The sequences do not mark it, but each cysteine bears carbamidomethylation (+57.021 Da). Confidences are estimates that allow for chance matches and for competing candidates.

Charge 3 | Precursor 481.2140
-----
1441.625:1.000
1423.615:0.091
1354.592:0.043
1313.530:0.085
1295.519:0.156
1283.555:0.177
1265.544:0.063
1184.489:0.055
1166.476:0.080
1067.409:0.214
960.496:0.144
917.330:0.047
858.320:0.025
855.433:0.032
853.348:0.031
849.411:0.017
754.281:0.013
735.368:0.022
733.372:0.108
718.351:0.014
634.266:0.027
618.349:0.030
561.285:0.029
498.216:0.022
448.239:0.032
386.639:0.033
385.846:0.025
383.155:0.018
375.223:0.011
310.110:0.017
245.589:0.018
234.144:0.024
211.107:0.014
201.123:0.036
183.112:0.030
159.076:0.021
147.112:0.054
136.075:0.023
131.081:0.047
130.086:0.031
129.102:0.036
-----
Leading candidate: SAVGHEYVADVEK and a calcium ion in place of two protons (+37.947 Da), position not fixed by the fragments
Assignment confidence: 0.90
Protein's organism: Mus musculus | Precursor neutral mass: 1440.620 Da
Labelled peaks:
1441.625: precursor
1067.409: b10
1283.555: y11
1295.519: b12
1166.476: b11
1265.544: y11-H2O
1184.489: y10
147.112: y1
131.081: a2
1354.592: y12
129.102: y1-H2O
130.086: y1-NH3
561.285: y5
136.075: Imm-Y
159.076: b2
310.110: b6++
375.223: y3

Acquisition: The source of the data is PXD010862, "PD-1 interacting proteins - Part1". The sample was obtained from Mus musculus. Conditions of this sample: material: CD4+ effector T cells; extract: Strep-Tactin affinity purification of PD-1 complexes. The protease used was trypsin. Instrument for these spectra: Orbitrap Fusion Lumos. The software merged each recognised isotope cluster into one peak at charge 1.